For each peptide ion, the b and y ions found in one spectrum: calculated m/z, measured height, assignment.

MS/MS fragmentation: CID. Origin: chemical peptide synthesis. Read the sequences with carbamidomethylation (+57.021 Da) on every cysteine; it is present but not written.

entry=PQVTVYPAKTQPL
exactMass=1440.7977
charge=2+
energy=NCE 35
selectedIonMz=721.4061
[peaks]
226.12 | 150 "b2"
229.15 | 240 "y2"
325.19 | 270 "b3"
426.23 | 60 "b4"
458.26 | 20 "y4"
508.79 | 10 "y9^2"
525.30 | 240 "b5"
543.30 | 10 "b10^2"
586.36 | 40 "y5"
607.33 | 150 "b11^2"
655.86 | 60 "b12^2"
657.39 | 40 "y6"
672.88 | 20 "y12^2"
688.37 | 450 "b6"
754.45 | 780 "y7"
785.42 | 20 "b7"
856.46 | 30 "b8"
917.51 | 1000 "y8"
984.55 | 50 "b9"
1016.58 | 160 "y9"
1085.60 | 50 "b10"
1117.63 | 290 "y10"
1213.66 | 890 "b11"
1216.69 | 190 "y11"

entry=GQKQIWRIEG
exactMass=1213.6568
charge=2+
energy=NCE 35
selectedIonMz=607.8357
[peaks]
186.09 | 50 "b2"
205.08 | 20 "y2"
314.18 | 70 "b3"
318.17 | 50 "y3"
371.21 | 30 "b6^2"
387.22 | 10 "y6^2"
442.24 | 320 "b4"
449.26 | 160 "b7^2"
451.25 | 30 "y7^2"
474.27 | 510 "y4"
505.80 | 560 "b8^2"
515.30 | 690 "y8^2"
555.32 | 330 "b5"
570.32 | 960 "b9^2"
579.32 | 280 "y9^2"
660.35 | 750 "y5"
741.40 | 210 "b6"
773.43 | 700 "y6"
897.51 | 210 "b7"
901.49 | 1000 "y7"
1010.59 | 70 "b8"
1029.58 | 170 "y8"

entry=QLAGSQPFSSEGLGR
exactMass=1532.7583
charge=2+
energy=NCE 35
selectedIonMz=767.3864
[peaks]
232.14 | 20 "y2"
242.15 | 20 "b2"
313.19 | 20 "b3"
345.22 | 10 "y3"
353.18 | 80 "y7^2"
370.21 | 10 "b4"
402.25 | 60 "y4"
457.24 | 30 "b5"
475.24 | 20 "y9^2"
531.29 | 60 "y5"
539.27 | 30 "y10^2"
582.79 | 10 "y11^2"
585.30 | 100 "b6"
611.30 | 40 "y12^2"
618.32 | 90 "y6"
646.82 | 140 "y13^2"
682.35 | 40 "b7"
703.36 | 30 "y14^2"
705.35 | 140 "y7"
829.42 | 20 "b8"
852.42 | 30 "y8"
916.45 | 20 "b9"
949.47 | 1000 "y9"
1003.48 | 20 "b10"
1077.53 | 90 "y10"
1132.53 | 40 "b11"
1164.56 | 50 "y11"
1221.59 | 110 "y12"
1292.62 | 110 "y13"
1302.63 | 20 "b13"
1359.65 | 20 "b14"

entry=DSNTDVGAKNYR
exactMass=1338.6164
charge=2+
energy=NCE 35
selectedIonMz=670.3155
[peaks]
203.07 | 80 "b2"
338.18 | 290 "y2"
354.69 | 40 "y6^2"
404.23 | 60 "y7^2"
418.16 | 20 "b4"
444.71 | 20 "b9^2"
452.23 | 1000 "y3"
461.74 | 650 "y8^2"
501.73 | 20 "b10^2"
512.26 | 40 "y9^2"
569.29 | 990 "y10^2"
580.32 | 20 "y4"
612.80 | 520 "y11^2"
632.25 | 50 "b6"
651.36 | 40 "y5"
708.38 | 30 "y6"
807.45 | 20 "y7"
888.41 | 320 "b9"
922.47 | 340 "y8"
1002.45 | 120 "b10"
1137.56 | 50 "y10"
1165.51 | 160 "b11"